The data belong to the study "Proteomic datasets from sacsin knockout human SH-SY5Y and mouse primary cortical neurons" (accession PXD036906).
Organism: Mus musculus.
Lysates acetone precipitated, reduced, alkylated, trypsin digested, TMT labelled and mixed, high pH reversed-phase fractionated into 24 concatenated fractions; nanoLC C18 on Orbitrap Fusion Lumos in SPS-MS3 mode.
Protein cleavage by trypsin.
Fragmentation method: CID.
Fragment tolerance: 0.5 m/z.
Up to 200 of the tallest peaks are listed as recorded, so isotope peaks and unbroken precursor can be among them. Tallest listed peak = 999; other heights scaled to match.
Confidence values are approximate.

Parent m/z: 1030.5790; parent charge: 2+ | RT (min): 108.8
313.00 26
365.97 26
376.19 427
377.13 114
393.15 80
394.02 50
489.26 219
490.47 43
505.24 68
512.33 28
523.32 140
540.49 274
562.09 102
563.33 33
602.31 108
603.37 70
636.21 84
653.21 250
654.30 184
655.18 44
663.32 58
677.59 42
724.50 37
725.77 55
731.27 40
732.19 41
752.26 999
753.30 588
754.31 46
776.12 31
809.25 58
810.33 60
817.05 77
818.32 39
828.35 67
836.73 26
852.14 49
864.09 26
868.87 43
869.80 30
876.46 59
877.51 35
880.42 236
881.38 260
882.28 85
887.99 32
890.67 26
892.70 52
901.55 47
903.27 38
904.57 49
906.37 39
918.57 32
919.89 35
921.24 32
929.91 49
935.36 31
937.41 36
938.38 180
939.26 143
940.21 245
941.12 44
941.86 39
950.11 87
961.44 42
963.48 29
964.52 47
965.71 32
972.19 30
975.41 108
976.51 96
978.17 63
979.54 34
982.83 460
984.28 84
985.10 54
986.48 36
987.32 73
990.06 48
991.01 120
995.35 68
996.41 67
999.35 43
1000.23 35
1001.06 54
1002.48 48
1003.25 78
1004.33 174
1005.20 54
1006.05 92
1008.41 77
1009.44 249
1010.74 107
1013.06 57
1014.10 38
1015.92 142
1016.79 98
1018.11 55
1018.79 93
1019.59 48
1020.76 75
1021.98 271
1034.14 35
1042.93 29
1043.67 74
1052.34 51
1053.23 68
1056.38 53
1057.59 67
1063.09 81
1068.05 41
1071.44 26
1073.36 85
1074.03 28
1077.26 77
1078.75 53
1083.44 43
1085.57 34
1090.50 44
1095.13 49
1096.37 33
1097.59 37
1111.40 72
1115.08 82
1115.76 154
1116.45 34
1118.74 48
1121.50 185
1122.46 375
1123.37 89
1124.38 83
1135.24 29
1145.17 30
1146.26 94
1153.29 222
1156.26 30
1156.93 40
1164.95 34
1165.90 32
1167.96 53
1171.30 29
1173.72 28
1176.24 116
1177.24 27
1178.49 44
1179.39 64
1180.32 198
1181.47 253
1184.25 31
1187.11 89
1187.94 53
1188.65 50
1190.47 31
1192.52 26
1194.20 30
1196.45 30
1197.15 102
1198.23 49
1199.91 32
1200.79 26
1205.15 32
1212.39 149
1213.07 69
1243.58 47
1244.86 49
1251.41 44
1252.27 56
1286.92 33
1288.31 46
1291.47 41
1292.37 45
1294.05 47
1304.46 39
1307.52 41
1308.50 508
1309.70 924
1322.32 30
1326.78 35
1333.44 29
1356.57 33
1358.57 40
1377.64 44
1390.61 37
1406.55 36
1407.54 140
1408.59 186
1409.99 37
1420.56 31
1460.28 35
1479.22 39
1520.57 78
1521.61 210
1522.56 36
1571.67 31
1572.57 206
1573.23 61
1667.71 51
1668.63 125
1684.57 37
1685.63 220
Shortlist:
1. (+229.16)-YFLVGAGAIGC(+47.98)ELLK(+229.16) (85%)
Theoretical neutral mass: 2059.1429 Da; Error: +0.2 ppm; Explained intensity: 25%; Bond coverage: 13 of 14; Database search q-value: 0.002; Observed mass: 2059.143 Da; Stretches of unproven order: F2-L3
Interpreted peaks: y1 at 376.19 | y1 isotope at 377.13 | b1 at 393.15 | y2 at 489.26 | y8^2 at 562.09 | y3 at 602.31 | b3 at 653.21 | y4 at 731.27 | b4 at 752.26 | b4 isotope at 753.30 | b5 at 809.25 | b6 at 880.42 | b7 at 937.41 | b8 at 1008.41 | b9 at 1121.50 | b10 at 1178.49 | y9 at 1180.32 | y11 at 1308.50 | y12 at 1407.54 | b13 at 1571.67